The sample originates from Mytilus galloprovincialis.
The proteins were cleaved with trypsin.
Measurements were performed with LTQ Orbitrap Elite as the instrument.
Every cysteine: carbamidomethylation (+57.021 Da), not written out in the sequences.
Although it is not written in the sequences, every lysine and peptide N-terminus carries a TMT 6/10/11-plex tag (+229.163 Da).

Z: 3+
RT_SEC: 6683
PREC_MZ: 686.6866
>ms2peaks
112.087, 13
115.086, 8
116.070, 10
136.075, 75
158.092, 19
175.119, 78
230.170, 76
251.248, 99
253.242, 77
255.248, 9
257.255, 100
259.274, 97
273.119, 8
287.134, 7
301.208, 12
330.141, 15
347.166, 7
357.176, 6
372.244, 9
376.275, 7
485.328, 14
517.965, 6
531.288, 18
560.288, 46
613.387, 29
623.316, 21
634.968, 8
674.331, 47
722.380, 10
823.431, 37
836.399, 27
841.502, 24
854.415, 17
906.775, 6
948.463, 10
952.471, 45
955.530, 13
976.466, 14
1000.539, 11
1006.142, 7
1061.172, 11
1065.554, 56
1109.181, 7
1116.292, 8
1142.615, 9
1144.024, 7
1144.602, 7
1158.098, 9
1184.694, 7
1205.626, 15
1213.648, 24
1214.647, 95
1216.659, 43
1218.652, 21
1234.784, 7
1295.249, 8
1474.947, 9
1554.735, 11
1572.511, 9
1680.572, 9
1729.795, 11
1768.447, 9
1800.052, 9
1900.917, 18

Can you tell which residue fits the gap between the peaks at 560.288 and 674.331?
Observed difference: 114.043. Matching residue: asparagine (N). Residue mass: 114.043.

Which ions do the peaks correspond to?
- y1 +R, 175.119
- y3 +GD, 347.166
- y5 +YL, 623.316
- y6 +V, 722.380
- y7 +T, 823.431
- y8 +E, 952.471
- y9 +L, 1065.554
- b4, 560.288
- b5 +N, 674.331
- y1-NH3, 158.092
- y2-NH3, 273.119
- y3-NH3, 330.141
- b7-NH3, 976.466
- imm R-NH3, 112.087
- imm Y, 136.075
- whole tag, 230.170

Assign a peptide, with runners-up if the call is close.
SGADNYRLETVYLGDR, probability 99%

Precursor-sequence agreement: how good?
The theoretical value, m/z 686.6866, yields a relative error of 0.0 ppm.